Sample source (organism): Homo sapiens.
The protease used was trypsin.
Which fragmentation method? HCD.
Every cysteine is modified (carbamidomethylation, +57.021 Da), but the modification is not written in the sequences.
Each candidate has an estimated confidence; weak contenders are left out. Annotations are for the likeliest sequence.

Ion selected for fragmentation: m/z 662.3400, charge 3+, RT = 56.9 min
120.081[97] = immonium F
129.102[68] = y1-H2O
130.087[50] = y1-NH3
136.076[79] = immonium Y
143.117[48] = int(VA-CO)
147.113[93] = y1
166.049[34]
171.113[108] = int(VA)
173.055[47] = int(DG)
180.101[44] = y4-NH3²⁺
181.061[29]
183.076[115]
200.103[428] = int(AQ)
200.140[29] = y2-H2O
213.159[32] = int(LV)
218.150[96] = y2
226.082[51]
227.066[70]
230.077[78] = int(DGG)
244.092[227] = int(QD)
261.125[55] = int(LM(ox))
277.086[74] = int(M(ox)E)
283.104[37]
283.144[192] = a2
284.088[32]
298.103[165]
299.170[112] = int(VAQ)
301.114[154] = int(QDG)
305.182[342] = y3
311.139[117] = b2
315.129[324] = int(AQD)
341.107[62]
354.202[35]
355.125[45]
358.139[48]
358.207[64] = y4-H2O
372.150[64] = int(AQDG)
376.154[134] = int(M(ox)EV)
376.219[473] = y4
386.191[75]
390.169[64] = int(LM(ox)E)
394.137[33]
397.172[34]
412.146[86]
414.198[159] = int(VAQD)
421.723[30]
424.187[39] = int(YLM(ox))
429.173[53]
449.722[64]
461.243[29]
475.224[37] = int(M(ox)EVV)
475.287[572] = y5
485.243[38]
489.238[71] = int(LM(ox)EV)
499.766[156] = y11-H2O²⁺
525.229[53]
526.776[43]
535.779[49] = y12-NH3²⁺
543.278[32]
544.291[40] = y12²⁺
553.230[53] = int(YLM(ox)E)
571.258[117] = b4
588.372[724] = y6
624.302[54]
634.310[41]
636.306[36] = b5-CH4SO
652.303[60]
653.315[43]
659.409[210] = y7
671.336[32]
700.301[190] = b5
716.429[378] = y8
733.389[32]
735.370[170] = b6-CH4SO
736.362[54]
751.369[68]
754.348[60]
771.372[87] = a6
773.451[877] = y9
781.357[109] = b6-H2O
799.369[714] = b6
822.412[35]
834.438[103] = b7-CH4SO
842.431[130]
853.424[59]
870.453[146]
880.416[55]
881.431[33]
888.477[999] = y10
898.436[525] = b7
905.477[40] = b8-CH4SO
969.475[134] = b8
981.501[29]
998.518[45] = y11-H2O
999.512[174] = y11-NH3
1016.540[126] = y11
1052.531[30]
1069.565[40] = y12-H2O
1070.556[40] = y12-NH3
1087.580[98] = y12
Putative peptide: FYLM(ox)EVVAQDGGALVASAK 0.99
Modifications: oxidation on M4
Elemental formula: C89H141N21O28S
Monoisotopic mass: 1983.9976 Da
Cleavages seen: 16 of 18
Source protein: Protocadherin gamma-A5 (PCDHGA5, Q9Y5G8)
Position in protein: 314-332
Order not fixed by the main ion series: F1-Y2, L3-M4